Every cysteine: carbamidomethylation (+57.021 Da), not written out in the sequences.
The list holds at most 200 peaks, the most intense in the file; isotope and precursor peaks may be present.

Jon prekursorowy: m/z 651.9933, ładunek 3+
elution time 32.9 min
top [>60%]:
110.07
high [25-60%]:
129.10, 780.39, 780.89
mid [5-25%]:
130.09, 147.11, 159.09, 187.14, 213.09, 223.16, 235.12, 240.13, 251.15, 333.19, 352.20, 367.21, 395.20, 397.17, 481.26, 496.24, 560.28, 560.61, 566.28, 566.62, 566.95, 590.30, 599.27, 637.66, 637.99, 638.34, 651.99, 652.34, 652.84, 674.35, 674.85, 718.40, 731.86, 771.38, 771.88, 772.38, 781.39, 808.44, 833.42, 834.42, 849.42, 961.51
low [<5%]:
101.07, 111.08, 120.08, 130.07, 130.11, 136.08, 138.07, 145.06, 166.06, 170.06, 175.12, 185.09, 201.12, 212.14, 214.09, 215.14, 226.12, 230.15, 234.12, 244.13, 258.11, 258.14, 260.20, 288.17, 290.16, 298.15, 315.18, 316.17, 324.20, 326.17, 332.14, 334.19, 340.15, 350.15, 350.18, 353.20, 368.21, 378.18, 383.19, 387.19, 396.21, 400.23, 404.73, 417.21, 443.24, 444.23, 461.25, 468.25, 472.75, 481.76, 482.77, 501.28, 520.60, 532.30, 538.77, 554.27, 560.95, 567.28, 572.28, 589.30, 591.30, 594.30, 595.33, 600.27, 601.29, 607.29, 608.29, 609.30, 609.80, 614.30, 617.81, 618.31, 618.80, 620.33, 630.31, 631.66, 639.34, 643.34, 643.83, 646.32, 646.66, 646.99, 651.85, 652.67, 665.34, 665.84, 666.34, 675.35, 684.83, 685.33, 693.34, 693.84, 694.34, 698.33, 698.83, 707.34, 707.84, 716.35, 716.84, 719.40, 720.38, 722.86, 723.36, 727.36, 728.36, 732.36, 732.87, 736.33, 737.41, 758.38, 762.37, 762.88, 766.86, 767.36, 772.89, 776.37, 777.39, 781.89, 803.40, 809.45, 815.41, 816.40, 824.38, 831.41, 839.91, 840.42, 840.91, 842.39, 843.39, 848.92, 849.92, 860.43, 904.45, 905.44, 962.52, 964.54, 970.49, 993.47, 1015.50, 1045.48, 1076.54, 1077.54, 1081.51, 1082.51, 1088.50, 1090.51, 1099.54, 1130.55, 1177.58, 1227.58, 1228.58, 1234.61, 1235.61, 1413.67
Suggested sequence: (+43.01)-TLHPDLGTDKDKEQWK 85%
PTMs: carbamylation on the N-terminus; Mass error: -0.6 ppm; Matched intensity: 68%; Backbone bonds with an ion: 15 of 15; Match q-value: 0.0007; Protein match: L-lactate dehydrogenase A chain (LDHA, P00338); Protein's organism: Homo sapiens; Stretches of unproven order: none
Fragment matches:
101.07: imm. Q
110.07: imm. H
111.08: imm. H iso1
129.10: y1-H2O
130.09: y1-NH3
130.11: y1-H2O iso1
145.06: b1
147.11: y1
159.09: imm. W
185.09: int PD-CO
213.09: int PD
214.09: int PD iso1
223.16: int LH-CO
230.15: a2
235.12: int HP
240.13: b2-H2O
244.13: int DK
251.15: int LH
258.11: int EQ
258.14: b2
315.18: y2-H2O
316.17: y2-NH3
326.17: int PDL
333.19: y2
350.15: int HPD
367.21: a3
368.21: a3 iso1
383.19: int PDLG
387.19: int DLGT
395.20: b3
396.21: b3 iso1
417.21: y6²⁺
443.24: y3-H2O
444.23: y3-NH3
461.25: y3
472.75: y7-NH3²⁺
481.26: y7²⁺
481.76: y7²⁺ iso1
520.60: y13³⁺
538.77: y8²⁺
566.28: y14³⁺
566.62: y14³⁺ iso1
566.95: y14³⁺ iso2
572.28: y4-H2O
589.30: y9²⁺
590.30: y4
591.30: y4 iso1
599.27: int PDLGTD
600.27: int PDLGTD iso1
607.29: b5
608.29: b5 iso1
609.30: y10-NH3²⁺
609.80: y10-NH3²⁺ iso1
617.81: y10²⁺
618.31: y10²⁺ iso1
618.80: b11²⁺
646.32: p-NH3³⁺
646.66: p-NH3³⁺ iso1
646.99: p-NH3³⁺ iso2
651.99: p³⁺
665.34: y11-H2O²⁺
665.84: y11-NH3²⁺
666.34: y11-NH3²⁺ iso1
674.35: y11²⁺
674.85: y11²⁺ iso1
675.35: y11²⁺ iso2
718.40: y5
719.40: y5 iso1
722.86: y12-H2O²⁺
723.36: y12-NH3²⁺
731.86: y12²⁺
732.36: y12²⁺ iso1
732.87: y12²⁺ iso2
771.38: y13-H2O²⁺
771.88: y13-NH3²⁺
772.38: y13-NH3²⁺ iso1
772.89: y13-NH3²⁺ iso2
777.39: b7
780.39: y13²⁺
780.89: y13²⁺ iso1
781.39: y13²⁺ iso2
781.89: y13²⁺ iso3
815.41: y6-H2O
816.40: y6-H2O iso1
833.42: y6
834.42: y6 iso1
839.91: y14-H2O²⁺
840.42: y14-H2O²⁺ iso1
848.92: y14²⁺
849.42: y14²⁺ iso1
849.92: y14²⁺ iso2
860.43: b8-H2O
961.51: y7
993.47: b9
1076.54: y8
1077.54: y8 iso1
1177.58: y9
1234.61: y10
1235.61: y10 iso1

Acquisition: The sample was obtained from Homo sapiens. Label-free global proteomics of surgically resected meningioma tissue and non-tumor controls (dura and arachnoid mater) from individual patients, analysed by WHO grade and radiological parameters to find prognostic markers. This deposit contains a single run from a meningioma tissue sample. Sample details: material: brain tumor tissue; clinical group: meningioma. The peptides result from digestion with trypsin. Instrument used: Q Exactive. Fragmentation used: HCD.